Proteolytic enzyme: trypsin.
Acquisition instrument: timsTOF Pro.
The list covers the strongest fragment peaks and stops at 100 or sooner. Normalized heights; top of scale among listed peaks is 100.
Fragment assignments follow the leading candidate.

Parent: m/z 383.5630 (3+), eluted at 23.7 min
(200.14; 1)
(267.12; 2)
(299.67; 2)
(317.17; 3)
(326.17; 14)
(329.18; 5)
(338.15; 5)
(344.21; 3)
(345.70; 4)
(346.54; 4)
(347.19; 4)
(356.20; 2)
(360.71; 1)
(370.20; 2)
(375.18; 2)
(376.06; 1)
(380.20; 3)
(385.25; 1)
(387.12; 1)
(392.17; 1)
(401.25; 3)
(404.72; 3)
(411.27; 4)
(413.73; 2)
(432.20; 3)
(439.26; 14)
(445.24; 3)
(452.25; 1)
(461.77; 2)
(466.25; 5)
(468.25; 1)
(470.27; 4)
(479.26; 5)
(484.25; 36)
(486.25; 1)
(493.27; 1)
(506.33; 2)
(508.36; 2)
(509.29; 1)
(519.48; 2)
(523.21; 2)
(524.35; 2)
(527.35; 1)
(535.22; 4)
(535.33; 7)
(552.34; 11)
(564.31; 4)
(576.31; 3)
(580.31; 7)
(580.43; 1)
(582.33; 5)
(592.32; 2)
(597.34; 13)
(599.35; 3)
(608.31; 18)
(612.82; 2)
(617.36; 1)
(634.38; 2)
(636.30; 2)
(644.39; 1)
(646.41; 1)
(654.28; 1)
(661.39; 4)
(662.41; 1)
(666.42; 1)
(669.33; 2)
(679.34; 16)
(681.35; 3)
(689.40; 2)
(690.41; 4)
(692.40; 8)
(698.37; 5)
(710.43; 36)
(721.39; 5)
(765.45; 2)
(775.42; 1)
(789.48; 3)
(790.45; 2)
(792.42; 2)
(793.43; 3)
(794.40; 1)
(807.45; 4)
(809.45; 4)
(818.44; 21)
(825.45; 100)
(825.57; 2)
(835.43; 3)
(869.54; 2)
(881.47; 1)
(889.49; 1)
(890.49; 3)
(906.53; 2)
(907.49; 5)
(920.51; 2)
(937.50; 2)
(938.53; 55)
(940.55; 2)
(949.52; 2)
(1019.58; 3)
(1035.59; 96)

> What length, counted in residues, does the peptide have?
Number of residues: 10.

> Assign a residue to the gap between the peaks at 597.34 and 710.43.
The interval measures 113.09 and matches leucine or isoleucine (L/I), residue mass 113.08.

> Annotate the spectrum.
m/z 326.17: PID internal
m/z 329.18: y3-H2O
m/z 347.19: y3
m/z 380.20: IHE internal
m/z 404.72: y7-NH3 2+
m/z 439.26: b4
m/z 466.25: y4-H2O
m/z 484.25: y4
m/z 493.27: LIHE internal
m/z 509.29: y9-H2O 2+
m/z 524.35: a5
m/z 552.34: b5
m/z 580.31: y5-NH3
m/z 597.34: y5
m/z 689.40: PIDLIH internal
m/z 692.40: y6-H2O
m/z 710.43: y6
m/z 807.45: y7-H2O
m/z 825.45: y7
m/z 920.51: y8-H2O
m/z 938.53: y8
m/z 1035.59: y9

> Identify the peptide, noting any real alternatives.
IPIDLIHEAK
Confidence: near certain
Not ruled out: none close